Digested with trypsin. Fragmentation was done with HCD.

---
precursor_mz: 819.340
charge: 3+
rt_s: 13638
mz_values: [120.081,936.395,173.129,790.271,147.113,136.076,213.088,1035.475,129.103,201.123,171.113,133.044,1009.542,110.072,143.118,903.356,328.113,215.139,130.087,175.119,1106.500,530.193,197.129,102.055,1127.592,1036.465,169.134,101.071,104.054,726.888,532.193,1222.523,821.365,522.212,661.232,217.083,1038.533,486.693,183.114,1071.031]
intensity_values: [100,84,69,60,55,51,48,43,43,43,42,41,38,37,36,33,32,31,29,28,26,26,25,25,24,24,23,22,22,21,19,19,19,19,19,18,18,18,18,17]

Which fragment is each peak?
102.055 -> E immonium, 104.054 -> M immonium, 129.103 -> y1-H2O, 130.087 -> y1-NH3, 133.044 -> C(cam) immonium, 147.113 -> y1, 213.088 -> b2, 328.113 -> b3, 530.193 -> b5, 661.232 -> b6, 790.271 -> b7, 821.365 -> y7, 903.356 -> b8, 936.395 -> y8, 1035.475 -> y9, 1106.500 -> y10

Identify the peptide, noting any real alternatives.
DPDMAMEIC(cam)ATDAVDDMEEGLK
P(correct): 99%

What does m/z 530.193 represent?
Identity of m/z 530.193: b5 - the first 5 residues (DPDMA), charge 1+.